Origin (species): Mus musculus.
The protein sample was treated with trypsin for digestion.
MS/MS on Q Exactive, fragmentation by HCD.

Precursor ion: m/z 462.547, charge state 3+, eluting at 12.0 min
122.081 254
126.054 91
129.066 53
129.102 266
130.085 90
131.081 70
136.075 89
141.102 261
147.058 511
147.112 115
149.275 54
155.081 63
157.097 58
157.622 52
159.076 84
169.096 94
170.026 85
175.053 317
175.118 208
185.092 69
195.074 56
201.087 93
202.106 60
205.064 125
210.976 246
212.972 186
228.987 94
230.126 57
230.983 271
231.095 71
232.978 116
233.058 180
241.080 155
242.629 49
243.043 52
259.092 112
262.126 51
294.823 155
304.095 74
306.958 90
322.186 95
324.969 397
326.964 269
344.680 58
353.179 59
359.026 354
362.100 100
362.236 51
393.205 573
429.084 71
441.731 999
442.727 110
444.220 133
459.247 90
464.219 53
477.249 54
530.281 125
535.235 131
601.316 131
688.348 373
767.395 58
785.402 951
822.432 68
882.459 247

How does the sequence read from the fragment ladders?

The precursor sits at m/z 462.547 with charge 3+, so the neutral mass is 1384.619 Da.

Series: y; read from: C-terminus; start: water plus a proton (19.018):
y1 175.118: +156.100 = R
y2 322.186: +147.068 = F
y3 459.247: +137.061 = H
y4 530.281: +71.034 = A
y5 601.316: +71.035 = A
y6 688.348: +87.032 = S
y7 785.402: +97.054 = P
y8 882.459: +97.057 = P
From the final y ion to the full peptide (MH+): 503.17 = an unread stretch

b series, read from the N-terminus, beginning at a proton (1.007):
b2 175.053: +174.046 = tentatively A + C, or S + S, order unknown
b3 304.095: +129.042 = E

Between the cleavages of b 304.095 and y 882.459, by the precursor mass: 200.08 = tentatively A + E, or C + P, order unknown

Sequence with mass gaps: <174.046>E<200.08>PPSAAHFR.

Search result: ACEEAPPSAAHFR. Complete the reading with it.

174.046: AC, 174.046 by calculation
200.08: EA, 200.080 by calculation
Total: 1384.619 Da calculated, 1384.619 Da from the precursor.

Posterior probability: 0.99
Peak annotations:
* 175.12 = y1
* 322.19 = y2
* 459.25 = y3
* 230.13 = y3(2+)
* 530.28 = y4
* 601.32 = y5
* 688.35 = y6
* 344.68 = y6(2+)
* 785.40 = y7
* 393.21 = y7(2+)
* 882.46 = y8
* 441.73 = y8(2+)
* 477.25 = y9(2+)
* 175.05 = b2
* 304.10 = b3
* 767.40 = y7-H2O
* 147.06 = a2
* 131.08 = int SA-CO
* 141.10 = int AP-CO
* 157.10 = int PS-CO
* 159.08 = int SA
* 169.10 = int AP
* 185.09 = int PS
* 201.09 = int EA
* 205.06 = int CE-CO
* 231.10 = int EE-CO
* 233.06 = int CE
* 241.08 = int EE-H2O
* 259.09 = int EE
* 353.18 = int APPS
* 362.10 = int CEE